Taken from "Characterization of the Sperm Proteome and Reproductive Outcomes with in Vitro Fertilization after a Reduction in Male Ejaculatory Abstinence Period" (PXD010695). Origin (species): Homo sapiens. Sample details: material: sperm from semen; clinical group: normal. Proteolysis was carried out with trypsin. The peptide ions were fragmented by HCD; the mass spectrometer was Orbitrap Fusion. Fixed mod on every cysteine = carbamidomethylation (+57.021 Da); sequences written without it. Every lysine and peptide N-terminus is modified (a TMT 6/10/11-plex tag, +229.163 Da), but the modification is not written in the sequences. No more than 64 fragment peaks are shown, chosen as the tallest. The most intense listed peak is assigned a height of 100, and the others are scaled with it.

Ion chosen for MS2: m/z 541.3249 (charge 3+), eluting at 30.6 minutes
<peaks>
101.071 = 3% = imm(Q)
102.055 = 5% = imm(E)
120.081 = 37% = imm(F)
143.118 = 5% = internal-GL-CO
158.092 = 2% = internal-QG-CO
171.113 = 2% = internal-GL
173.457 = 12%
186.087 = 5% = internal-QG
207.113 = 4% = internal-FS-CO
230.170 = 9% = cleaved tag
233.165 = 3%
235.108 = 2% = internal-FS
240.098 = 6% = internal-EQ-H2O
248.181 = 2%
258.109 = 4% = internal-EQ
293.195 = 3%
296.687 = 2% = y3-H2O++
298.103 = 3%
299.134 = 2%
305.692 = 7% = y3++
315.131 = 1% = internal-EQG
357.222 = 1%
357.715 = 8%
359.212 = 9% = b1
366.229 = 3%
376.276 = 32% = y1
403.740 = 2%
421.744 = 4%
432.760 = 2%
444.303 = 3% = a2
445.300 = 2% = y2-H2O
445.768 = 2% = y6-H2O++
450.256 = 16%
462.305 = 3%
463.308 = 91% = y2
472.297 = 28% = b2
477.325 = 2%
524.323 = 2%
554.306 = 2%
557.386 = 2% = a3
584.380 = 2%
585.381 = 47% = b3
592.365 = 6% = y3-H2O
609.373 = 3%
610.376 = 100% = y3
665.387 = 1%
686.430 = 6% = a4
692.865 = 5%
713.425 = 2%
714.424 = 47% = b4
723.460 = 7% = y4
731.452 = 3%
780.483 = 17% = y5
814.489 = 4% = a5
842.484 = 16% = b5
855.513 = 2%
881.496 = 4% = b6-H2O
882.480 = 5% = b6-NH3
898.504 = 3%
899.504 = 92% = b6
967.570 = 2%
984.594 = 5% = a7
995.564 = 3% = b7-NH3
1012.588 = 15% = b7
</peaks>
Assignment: EILEQGLFSK [99%]
Chemical formula: C69[13C]8H126N14[15N]2O21; Intensity explained: 87%; Backbone bonds with an ion: 9 of 9; Protein match: Protein HTATIP2 (HTATIP2, Q9BUP3); Residues: 37-46; Precursor neutral mass: 1620.953 Da; Residues whose order the peaks leave open: none